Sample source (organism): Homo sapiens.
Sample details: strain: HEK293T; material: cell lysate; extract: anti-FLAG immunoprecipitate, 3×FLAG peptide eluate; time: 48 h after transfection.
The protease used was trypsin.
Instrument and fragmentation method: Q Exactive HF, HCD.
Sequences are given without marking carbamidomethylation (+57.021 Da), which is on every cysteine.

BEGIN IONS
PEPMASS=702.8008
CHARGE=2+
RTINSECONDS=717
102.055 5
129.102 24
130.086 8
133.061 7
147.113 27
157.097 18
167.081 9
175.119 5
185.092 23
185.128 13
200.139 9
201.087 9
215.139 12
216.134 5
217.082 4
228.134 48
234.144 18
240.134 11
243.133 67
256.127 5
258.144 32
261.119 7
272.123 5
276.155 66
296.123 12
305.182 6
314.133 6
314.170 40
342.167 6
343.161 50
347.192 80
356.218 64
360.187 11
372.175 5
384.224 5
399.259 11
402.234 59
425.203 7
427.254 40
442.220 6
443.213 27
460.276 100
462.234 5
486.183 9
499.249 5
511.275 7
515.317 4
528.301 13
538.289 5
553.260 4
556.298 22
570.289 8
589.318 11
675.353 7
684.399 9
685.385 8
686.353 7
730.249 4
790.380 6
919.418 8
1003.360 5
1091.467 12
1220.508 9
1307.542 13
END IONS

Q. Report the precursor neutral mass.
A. 1403.587 Da. Working: subtract the proton mass 1.00728 from the m/z, then multiply by 2.

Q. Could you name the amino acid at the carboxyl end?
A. That is lysine (K).

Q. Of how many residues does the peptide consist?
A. Residues: 13.

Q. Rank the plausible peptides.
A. PSEGDEDCLPASK
Conf.: 0.99

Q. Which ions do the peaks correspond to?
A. [(402.234, "y4+"), (147.113, "y1+"), (129.102, "y1-H2O+"), (185.092, "b2+"), (157.097, "a2+"), (234.144, "y2+"), (1307.542, "y12+"), (296.123, "b3-H2O+"), (1091.467, "y10+"), (486.183, "b5+"), (1220.508, "y11+"), (167.081, "b2-H2O+"), (130.086, "y1-NH3+"), (919.418, "y8+"), (675.353, "y6+"), (790.380, "y7+"), (305.182, "y3+"), (314.133, "b3+"), (256.127, "int(PAS)"), (1003.360, "b9+"), (216.134, "y2-H2O+"), (384.224, "y4-H2O+"), (102.055, "imm(E)"), (515.317, "y5+"), (730.249, "b7+")]

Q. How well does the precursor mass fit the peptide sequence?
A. Theoretical m/z = 702.8010, thus error = -0.3 ppm.

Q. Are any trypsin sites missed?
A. None.

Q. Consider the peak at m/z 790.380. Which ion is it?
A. The peak at m/z 790.380 comes from y7+, that is, the last 7 residues (DCLPASK), charge 1+.

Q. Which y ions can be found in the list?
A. y1, y2, y3, y4, y5, y6, y7, y8, y10, y11 and y12.